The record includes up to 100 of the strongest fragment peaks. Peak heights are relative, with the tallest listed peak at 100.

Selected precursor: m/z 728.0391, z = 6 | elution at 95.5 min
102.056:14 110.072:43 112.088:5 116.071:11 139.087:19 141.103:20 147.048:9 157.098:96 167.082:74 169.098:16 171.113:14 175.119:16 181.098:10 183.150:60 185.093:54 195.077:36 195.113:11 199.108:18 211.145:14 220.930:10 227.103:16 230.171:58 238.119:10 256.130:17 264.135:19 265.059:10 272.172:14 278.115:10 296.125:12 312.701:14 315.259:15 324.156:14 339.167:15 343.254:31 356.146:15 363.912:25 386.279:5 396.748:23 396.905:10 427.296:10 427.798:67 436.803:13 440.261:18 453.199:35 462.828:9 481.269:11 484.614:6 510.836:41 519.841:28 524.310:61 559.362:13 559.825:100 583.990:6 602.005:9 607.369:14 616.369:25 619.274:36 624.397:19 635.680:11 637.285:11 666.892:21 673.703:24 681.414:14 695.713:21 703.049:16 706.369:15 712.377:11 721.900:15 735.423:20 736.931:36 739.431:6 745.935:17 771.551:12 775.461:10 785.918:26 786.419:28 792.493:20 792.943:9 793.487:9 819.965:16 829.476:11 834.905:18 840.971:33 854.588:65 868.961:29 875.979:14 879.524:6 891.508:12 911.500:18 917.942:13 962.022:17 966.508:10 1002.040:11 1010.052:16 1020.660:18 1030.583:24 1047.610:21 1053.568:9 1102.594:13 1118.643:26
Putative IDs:
1) (+229.16)-IAK(+229.16)T(+79.97)PSPPEEPS(+79.97)PLPSPTAS(+79.97)PNHTLAPASPAPVRPR [35%]
2) (+229.16)-IAK(+229.16)T(+79.97)PSPPEEPSPLPS(+79.97)PTAS(+79.97)PNHTLAPASPAPVRPR [15%]
3) (+229.16)-IAK(+229.16)T(+79.97)PS(+79.97)PPEEPSPLPSPTAS(+79.97)PNHTLAPASPAPVRPR [10%]
4) (+229.16)-IAK(+229.16)TPS(+79.97)PPEEPS(+79.97)PLPSPTAS(+79.97)PNHTLAPASPAPVRPR [10%]
The peaks do not settle the modification site.
Assigned peaks, assuming the first:
- 175.119: y1
- 272.172: y2
- 624.397: y5
- 312.701: y5++
- 792.493: y7
- 396.748: y7++
- 879.524: y8
- 440.261: y8++
- 1047.610: y10
- 524.310: y10++
- 1118.643: y11
- 559.825: y11++
- 616.369: y12++
- 666.892: y13++
- 735.423: y14++
- 840.971: y16++
- 706.369: y20+++
- 343.254: b1
- 771.551: b3
- 386.279: b3++
- 607.369: y5-NH3
- 775.461: y7-NH3
- 1030.583: y10-NH3
- 1010.052: y20-H3PO4++
- 1053.568: y21-H3PO4++
- 854.588: b4-H3PO4
- 427.798: b4-H3PO4++
- 519.841: b6-H3PO4++
- 681.414: b9-H3PO4++
- 721.900: b9-NH3++
- 745.935: b10-H3PO4++
- 785.918: b10-H2O++
- 786.419: b10-NH3++
- 917.942: b12-H2O++
- 315.259: a1
- 141.103: internal AP-CO
- 157.098: internal PS-CO
- 167.082: internal PS-H2O
- 169.098: internal AP
- 171.113: internal PT-CO
- 181.098: internal PT-H2O
- 183.150: internal PL-CO
- 185.093: internal PS
- 195.113: internal PP
- 199.108: internal PT
- 211.145: internal PL
- 227.103: internal PE
- 238.119: internal PAS-H2O
- 256.130: internal PAS
- 265.059: internal PS(+79.97)
- 324.156: internal PPE
- 356.146: internal PEE
- 453.199: internal PPEE
- 637.285: internal PSPPEE
- 102.056: imm(E)
- 110.072: imm(H)
- 112.088: imm(R-NH3)
- 230.171: cleaved tag

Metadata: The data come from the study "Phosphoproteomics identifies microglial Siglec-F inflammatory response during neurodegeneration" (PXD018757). Source species: Mus musculus. Recorded for this sample: method: TMT labelled, phosphopeptide enrichment, LC-MS/MS. The sample was digested using trypsin. Precursors were fragmented using HCD.